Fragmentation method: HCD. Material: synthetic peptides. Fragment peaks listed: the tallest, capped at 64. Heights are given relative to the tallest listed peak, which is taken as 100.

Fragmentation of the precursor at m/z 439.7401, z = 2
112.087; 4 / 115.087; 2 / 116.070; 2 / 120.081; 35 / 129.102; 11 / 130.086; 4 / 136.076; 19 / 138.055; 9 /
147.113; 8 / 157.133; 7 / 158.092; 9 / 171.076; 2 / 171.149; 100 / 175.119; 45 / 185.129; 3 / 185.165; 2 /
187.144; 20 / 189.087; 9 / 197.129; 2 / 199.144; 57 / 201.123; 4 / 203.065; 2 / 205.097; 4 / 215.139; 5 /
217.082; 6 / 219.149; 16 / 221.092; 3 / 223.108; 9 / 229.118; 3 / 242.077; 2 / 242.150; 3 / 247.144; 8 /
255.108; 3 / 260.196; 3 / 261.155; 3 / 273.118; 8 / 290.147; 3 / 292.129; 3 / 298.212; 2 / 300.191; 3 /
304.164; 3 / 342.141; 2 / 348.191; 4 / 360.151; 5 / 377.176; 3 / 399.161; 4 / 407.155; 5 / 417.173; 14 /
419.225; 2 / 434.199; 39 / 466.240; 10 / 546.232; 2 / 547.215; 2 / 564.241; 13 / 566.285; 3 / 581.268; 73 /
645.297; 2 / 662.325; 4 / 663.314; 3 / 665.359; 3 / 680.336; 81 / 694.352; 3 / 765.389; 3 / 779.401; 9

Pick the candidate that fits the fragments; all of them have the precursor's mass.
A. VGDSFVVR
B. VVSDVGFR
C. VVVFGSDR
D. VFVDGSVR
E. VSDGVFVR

Candidate C: VVVFGSDR.

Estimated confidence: 0.99
Ions assigned: 112.087 [imm. R-NH3], 120.081 [imm. F], 158.092 [y1-NH3], 171.149 [a2], 175.119 [y1], 199.144 [b2], 203.065 [internal-SD], 205.097 [internal-FG], 219.149 [internal-VF-CO], 247.144 [internal-VF], 273.118 [y2-NH3], 290.147 [y2], 292.129 [internal-FGS], 298.212 [b3], 304.164 [internal-VFG], 360.151 [y3-NH3], 377.176 [y3], 407.155 [internal-FGSD], 417.173 [y4-NH3], 434.199 [y4], 564.241 [y5-NH3], 581.268 [y5], 662.325 [y6-H2O], 663.314 [y6-NH3], 680.336 [y6], 779.401 [y7]